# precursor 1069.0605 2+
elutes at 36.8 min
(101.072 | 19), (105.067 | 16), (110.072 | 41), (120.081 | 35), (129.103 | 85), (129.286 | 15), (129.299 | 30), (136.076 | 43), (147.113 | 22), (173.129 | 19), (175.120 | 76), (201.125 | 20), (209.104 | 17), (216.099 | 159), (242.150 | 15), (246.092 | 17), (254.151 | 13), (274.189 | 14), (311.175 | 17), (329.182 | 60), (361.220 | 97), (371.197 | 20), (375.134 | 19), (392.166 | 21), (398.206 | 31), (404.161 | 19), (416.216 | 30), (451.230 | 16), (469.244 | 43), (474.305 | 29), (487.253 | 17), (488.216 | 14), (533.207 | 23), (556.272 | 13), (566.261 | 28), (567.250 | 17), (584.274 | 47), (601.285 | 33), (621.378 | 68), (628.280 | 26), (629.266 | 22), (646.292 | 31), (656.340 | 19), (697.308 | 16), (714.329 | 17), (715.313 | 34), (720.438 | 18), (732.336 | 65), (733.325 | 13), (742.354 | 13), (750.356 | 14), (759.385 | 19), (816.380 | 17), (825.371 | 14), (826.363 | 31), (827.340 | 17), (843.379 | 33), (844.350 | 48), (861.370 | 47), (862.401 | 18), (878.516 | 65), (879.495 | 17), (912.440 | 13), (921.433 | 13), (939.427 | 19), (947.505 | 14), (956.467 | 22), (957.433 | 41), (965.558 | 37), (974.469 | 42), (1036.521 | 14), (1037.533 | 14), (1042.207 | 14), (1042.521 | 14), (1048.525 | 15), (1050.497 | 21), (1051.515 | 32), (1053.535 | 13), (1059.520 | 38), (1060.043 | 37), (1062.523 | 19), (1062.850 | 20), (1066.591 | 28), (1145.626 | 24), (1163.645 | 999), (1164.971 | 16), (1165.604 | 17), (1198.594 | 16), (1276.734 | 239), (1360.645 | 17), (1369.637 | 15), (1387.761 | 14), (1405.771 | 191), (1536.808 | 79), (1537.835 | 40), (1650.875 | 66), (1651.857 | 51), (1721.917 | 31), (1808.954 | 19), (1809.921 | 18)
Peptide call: SQLSANMELPTSGTVFISVR 99%
Molecular formula: C92H153N25O31S
Monoisotopic mass: 2136.0885 Da
Matched intensity: 73%
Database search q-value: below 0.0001
From protein: Carbamoyl phosphate synthase large chain (carB, Q6LYH8)
Protein positions: 939-958
Observed mass: 2136.106 Da
Order not fixed by the main ion series: S1-Q2, G13-T14
Peak labels:
- immonium Q, 101.072
- immonium F, 120.081
- internal LS-CO, 173.129
- y1, 175.120
- internal LS, 201.125
- b2, 216.099
- internal QL, 242.150
- internal NM, 246.092
- y2, 274.189
- b3-H2O, 311.175
- b3, 329.182
- y3, 361.220
- internal NME, 375.134
- b4-H2O, 398.206
- internal SANM, 404.161
- b4, 416.216
- b5-H2O, 469.244
- y4, 474.305
- b5, 487.253
- internal NMEL, 488.216
- b6-NH3, 584.274
- b6, 601.285
- y5, 621.378
- b7-H2O, 714.329
- b7-NH3, 715.313
- y6, 720.438
- b7, 732.336
- b8-H2O, 843.379
- b8-NH3, 844.350
- b8, 861.370
- y8, 878.516
- b9-H2O, 956.467
- b9-NH3, 957.433
- y9, 965.558
- b9, 974.469
- prec-H2O(2+), 1060.043
- y10, 1066.591
- y11-H2O, 1145.626
- y11, 1163.645
- y12, 1276.734
- y13-H2O, 1387.761
- y13, 1405.771
- y14, 1536.808
- y15, 1650.875
- y16, 1721.917
- y17, 1808.954

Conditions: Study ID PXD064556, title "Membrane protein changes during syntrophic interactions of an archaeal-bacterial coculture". Species listed for the study: Nitratidesulfovibrio vulgaris str. Hildenborough and Methanococcus maripaludis S2. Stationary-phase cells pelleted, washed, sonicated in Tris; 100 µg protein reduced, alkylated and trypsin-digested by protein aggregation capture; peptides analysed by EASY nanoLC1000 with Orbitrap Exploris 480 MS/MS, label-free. The sample: material: whole cells; medium: CCMA medium, anaerobic, 37 °C; time: stationary phase. Peptides were generated by digestion with trypsin. MS2 spectra: HCD, acquired on Orbitrap Exploris 480.